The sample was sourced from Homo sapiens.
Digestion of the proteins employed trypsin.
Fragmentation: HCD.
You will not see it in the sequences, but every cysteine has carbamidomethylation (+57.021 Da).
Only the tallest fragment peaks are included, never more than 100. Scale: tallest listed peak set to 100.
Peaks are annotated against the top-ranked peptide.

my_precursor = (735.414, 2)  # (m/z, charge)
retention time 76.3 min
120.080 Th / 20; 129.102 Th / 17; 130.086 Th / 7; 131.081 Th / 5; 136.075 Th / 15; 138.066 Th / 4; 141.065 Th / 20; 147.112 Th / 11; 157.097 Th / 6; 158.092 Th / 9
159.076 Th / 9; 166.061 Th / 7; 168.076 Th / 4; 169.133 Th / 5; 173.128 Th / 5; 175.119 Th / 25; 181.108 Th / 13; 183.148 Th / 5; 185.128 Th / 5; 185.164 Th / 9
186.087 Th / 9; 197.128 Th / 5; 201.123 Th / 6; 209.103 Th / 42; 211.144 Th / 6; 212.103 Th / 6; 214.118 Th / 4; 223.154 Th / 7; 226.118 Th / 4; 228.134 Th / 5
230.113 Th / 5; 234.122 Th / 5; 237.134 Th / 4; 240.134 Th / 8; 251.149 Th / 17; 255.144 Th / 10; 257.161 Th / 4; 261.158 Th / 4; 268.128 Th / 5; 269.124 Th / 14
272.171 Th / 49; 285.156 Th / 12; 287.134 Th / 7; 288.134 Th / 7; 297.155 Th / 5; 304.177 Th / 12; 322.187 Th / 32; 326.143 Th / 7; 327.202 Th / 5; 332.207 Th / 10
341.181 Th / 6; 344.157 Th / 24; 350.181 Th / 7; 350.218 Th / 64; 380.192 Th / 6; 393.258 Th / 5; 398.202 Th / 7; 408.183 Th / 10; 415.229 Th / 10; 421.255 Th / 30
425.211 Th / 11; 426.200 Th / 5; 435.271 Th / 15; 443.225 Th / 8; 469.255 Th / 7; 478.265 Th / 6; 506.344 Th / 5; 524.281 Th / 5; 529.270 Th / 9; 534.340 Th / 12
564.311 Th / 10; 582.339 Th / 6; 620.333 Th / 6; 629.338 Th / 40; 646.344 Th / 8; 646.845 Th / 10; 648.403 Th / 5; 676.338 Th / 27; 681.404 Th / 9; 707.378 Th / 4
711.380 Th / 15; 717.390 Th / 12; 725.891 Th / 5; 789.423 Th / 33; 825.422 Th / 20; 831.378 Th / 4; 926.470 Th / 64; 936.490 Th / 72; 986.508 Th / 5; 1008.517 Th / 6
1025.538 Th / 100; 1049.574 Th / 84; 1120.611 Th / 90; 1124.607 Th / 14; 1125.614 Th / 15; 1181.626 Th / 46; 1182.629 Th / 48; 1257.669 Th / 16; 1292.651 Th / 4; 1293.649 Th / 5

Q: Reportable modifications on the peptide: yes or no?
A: Negative.

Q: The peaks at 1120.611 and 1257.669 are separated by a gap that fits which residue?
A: The distance between the peaks is 137.058, which fits the residue mass of histidine (H), 137.059.

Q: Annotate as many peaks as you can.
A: {"imm(F)": 120.080, "y1-NH3": 158.092, "y1": 175.119, "internal-HA-CO": 181.108, "internal-AL": 185.128, "a2": 185.164, "internal-HA": 209.103, "internal-LH-CO": 223.154, "internal-LH": 251.149, "y2-NH3": 255.144, "internal-LF": 261.158, "y2": 272.171, "internal-LHA": 322.187, "b3-H2O": 332.207, "b3": 350.218, "a4": 393.258, "b4": 421.255, "internal-LHAL": 435.271, "internal-HALF": 469.255, "a5": 506.344, "y4": 529.270, "b5": 534.340, "y10-H2O++": 620.333, "y10++": 629.338, "y5": 676.338, "b6": 681.404, "y6": 789.423, "y7": 936.490, "y8": 1049.574, "y9": 1120.611, "b10-NH3": 1181.626, "b10-NH3 iso1": 1182.629, "y10": 1257.669}

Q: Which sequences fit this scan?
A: VLHALFLFQEPR
Confidence: firm